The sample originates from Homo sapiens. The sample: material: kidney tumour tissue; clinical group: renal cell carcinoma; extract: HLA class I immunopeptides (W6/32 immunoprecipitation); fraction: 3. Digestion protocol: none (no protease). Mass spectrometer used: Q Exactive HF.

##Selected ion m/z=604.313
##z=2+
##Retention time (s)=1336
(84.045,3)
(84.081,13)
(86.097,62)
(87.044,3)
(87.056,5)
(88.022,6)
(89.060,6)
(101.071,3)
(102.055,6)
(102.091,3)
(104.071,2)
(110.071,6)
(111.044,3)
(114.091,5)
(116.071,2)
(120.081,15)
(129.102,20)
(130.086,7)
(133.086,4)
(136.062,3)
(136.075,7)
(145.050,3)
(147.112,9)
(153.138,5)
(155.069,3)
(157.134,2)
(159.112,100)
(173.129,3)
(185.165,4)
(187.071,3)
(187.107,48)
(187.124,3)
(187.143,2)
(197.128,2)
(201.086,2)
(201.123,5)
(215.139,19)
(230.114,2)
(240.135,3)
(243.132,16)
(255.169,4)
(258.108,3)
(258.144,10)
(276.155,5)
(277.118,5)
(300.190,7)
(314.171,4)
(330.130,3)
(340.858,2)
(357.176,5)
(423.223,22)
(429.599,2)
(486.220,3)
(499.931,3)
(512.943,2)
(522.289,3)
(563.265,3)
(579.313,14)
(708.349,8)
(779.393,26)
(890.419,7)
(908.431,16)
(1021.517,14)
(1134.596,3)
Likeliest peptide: SVLEAEGVFEK
Certainty: very high
Molecular formula: C54H86N12O19
Matched intensity: 80%
Cleavages seen: 9 of 10
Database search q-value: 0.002
Observed mass: 1206.611 Da
Peak annotations: a_2 159.112, immonium L/I 86.097, b_2 187.107, y_7 779.393, y_3 423.223, y_1-H2O 129.102, int(LE-CO) 215.139, y_8 908.431, int(LE) 243.132, immonium F 120.081, y_9 1021.517, y_5 579.313, immonium K-NH3 84.081, y_2-H2O 258.144, y_1 147.112, y_6 708.349, b_3 300.190, y_8-H2O 890.419, y_1-NH3 130.086, immonium E 102.055, y_2 276.155, int(FE) 277.118, int(AEGV) 357.176, int(LEA) 314.171, int(EG) 187.071, immonium E-H2O 84.045, int(EAE) 330.130, int(AEG) 258.108, y_4 522.289, int(EA) 201.086